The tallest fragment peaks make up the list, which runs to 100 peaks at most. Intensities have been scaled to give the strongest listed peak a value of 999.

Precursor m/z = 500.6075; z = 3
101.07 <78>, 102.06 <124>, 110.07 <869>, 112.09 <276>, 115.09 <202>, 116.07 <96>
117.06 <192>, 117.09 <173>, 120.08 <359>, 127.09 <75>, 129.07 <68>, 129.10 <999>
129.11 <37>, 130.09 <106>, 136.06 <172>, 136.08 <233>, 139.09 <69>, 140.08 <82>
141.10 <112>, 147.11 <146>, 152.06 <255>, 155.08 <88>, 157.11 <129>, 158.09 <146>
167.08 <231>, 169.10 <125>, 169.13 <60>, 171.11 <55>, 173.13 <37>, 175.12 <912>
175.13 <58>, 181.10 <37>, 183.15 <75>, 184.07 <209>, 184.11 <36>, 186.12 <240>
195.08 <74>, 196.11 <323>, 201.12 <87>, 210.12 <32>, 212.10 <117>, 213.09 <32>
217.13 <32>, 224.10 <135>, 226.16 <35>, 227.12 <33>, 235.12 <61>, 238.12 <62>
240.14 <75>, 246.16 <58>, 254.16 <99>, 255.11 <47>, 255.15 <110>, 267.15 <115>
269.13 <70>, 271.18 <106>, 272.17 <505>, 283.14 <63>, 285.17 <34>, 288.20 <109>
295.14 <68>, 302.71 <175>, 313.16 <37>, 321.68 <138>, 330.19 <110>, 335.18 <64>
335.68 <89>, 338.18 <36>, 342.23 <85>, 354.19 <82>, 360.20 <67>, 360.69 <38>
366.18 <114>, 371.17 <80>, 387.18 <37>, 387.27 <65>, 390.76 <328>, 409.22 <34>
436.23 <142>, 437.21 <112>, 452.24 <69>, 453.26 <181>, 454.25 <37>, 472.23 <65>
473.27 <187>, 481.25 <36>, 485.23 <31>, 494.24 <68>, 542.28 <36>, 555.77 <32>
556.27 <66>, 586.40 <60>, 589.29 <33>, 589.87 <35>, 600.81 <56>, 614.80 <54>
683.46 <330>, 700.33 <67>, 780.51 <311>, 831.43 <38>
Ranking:
* GS(ph)PAAAGKPPGLLKR, 98%
PTMs: phosphorylation on S2 | Elemental formula: C63H111N20O20P | Cleavages seen: 5 of 14 | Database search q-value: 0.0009 | Protein match: PhoD-like phosphatase domain-containing protein (NCU03220, V5IQP6) | Protein positions: 1397-1411 | Observed mass: 1498.801 Da | Stretches of unproven order: G1-P3, A4-K8, G11-K14
Peak labels: y(1) = 175.12, y(6) = 683.46, y(7)++ = 390.76, y(7) = 780.51, Imm-R-NH3 = 112.09, y(1)-NH3 = 158.09, b(3)-H3PO4 = 224.10, y(1)-H2O = 157.11, b(5)-H3PO4 = 366.18, b(6)-H3PO4 = 437.21, y(6)++ = 342.23, int. PAA = 240.14, b(4)-H3PO4 = 295.14, b(7)-H3PO4 = 494.24, b(9)-H3PO4++ = 360.20, y(5) = 586.40, Imm-R = 129.11, y(12)++ = 589.87

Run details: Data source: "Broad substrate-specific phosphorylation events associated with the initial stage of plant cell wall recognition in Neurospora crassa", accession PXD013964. The sample analysed here came from Neurospora crassa. Sample conditions: strain: FGSC 2489; genotype: wild type; medium: Vogel's salts, pre-grown on 2% sucrose; treatment: cellobiose; dose: 0.5%; time: 2 minute; extract: IMAC phosphopeptide enrichment. Proteins were subjected to digestion with trypsin. Mass spectrometer used: Q Exactive.